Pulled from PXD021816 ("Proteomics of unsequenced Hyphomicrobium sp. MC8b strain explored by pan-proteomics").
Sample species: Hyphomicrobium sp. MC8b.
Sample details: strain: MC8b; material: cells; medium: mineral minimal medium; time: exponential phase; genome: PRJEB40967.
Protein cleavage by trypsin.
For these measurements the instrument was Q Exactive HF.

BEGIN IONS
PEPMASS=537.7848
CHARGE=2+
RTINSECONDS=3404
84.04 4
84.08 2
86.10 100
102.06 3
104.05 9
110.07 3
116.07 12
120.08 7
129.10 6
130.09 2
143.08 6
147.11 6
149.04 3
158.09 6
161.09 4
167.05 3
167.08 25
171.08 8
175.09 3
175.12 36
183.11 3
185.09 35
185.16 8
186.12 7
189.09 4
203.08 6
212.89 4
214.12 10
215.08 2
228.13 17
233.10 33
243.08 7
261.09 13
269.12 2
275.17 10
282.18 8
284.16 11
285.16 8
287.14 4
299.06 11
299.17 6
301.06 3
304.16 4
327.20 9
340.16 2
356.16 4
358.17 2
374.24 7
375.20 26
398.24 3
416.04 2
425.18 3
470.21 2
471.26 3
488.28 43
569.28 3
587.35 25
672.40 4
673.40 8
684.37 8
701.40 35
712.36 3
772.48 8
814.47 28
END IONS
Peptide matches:
  EMLNVLAER, confident
Modified residues: none; Formula: C45H79N13O15S; Precursor mass error: +1.0 ppm; Intensity explained: 64%; Backbone bonds with an ion: 7 of 8; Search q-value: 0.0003; Measured neutral mass: 1073.555 Da
Annotation: {"immonium L/I": 86.10, "y4": 488.28, "y1": 175.12, "y6": 701.40, "a2": 233.10, "y7": 814.47, "y3": 375.20, "y5": 587.35, "internal-LN": 228.13, "b2": 261.09, "internal-NV": 214.12, "immonium M": 104.05, "internal-LNV": 327.20, "y6-NH3": 684.37, "internal-NV-CO": 186.12, "b2-H2O": 243.08, "y1-NH3": 158.09, "b3-H2O": 356.16, "y2": 304.16, "y2-NH3": 287.14, "immonium E-H2O": 84.04, "internal-NVLA": 398.24, "y4-NH3": 471.26, "b5-H2O": 569.28, "a1": 102.06, "y3-NH3": 358.17, "b4-H2O": 470.21}